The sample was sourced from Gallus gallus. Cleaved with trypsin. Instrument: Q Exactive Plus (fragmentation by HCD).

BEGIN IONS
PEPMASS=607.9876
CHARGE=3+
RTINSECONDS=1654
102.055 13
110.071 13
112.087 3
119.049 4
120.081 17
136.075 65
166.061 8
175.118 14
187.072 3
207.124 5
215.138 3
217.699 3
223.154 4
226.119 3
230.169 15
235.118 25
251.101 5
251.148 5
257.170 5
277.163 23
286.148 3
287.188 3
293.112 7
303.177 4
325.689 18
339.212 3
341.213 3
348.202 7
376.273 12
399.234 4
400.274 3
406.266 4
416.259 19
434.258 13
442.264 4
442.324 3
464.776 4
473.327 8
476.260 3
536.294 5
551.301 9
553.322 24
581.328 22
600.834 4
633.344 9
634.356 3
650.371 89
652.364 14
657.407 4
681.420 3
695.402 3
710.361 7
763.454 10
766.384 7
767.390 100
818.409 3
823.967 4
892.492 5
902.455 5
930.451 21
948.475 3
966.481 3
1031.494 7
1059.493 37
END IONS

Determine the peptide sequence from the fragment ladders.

At charge 3+, a precursor m/z of 607.9876 gives a neutral mass of 1820.941 Da.

y ladder, read from the C-terminal end, beginning with water plus a proton (19.018):
y1 175.118: +156.100 = R
y2 303.177: +128.059 = Q
y3 416.259: +113.082 = L/I
y4 553.322: +137.063 = H
y5 650.371: +97.049 = P
y6 763.454: +113.083 = L/I
y7 892.492: +129.038 = E
The last y ion falls 929.46 short of MH+, which corresponds to a gap of unknown composition

Stepping through the b ions from the N-terminus, beginning from a proton (1.007):
b1 287.188: +286.181 = G with the terminal +229.16
b2 434.258: +147.070 = F
b3 581.328: +147.070 = F
b4 652.364: +71.036 = A
b5 767.390: +115.026 = D
b6 930.451: +163.061 = Y
b7 1059.493: +129.042 = E

Record: peptide (tmt)-GFFADYEIPHLQR, matched; mass 1820.941 Da, calculated. The ladders do not distinguish L from I.

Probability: 99%
Fragment ions:
* 175.118 = y1
* 303.177 = y2
* 416.259 = y3
* 553.322 = y4
* 277.163 = y4++
* 650.371 = y5
* 325.689 = y5++
* 763.454 = y6
* 892.492 = y7
* 287.188 = b1
* 434.258 = b2
* 581.328 = b3
* 652.364 = b4
* 767.390 = b5
* 930.451 = b6
* 1059.493 = b7
* 286.148 = y2-NH3
* 399.234 = y3-NH3
* 536.294 = y4-NH3
* 633.344 = y5-NH3
* 634.356 = b4-H2O
* 406.266 = a2
* 902.455 = a6
* 1031.494 = a7
* 187.072 = internal AD
* 207.124 = internal PH-CO
* 223.154 = internal HL-CO
* 235.118 = internal PH
* 251.148 = internal HL
* 293.112 = internal YE
* 348.202 = internal IPH
* 476.260 = internal PHLQ
* 102.055 = imm(E)
* 110.071 = imm(H)
* 112.087 = imm(R-NH3)
* 120.081 = imm(F)
* 136.075 = imm(Y)
* 230.169 = intact tag